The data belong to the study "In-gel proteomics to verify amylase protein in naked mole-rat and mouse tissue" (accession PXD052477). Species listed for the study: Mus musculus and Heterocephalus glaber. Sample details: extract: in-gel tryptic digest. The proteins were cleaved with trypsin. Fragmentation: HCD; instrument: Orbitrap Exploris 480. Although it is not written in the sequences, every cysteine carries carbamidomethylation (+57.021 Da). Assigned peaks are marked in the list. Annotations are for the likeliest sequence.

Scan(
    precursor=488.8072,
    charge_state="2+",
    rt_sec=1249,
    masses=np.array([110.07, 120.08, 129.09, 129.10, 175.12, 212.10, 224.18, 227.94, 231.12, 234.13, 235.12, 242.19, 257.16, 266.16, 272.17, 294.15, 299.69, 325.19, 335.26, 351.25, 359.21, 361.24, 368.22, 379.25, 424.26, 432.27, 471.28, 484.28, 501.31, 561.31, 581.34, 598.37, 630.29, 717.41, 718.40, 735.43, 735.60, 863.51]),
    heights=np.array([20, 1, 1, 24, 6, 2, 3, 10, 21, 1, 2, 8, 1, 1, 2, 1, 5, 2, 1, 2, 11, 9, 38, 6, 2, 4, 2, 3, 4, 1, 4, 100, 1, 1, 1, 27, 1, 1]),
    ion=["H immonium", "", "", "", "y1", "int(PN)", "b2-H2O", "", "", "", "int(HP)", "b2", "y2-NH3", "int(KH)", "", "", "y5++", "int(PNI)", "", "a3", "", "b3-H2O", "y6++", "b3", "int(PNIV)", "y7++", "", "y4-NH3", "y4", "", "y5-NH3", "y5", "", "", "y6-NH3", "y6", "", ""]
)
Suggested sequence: LKHPNIVR, probability 0.95
Modifications: none | Elemental formula: C44H77N15O10 | Monoisotopic mass: 975.5978 Da | Intensity explained: 76% | Cleavages seen: 5 of 7 | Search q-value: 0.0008 | Precursor neutral mass: 975.600 Da | Cleavage: one end was not made by the enzyme | Order not shown by the fragments: N5-V7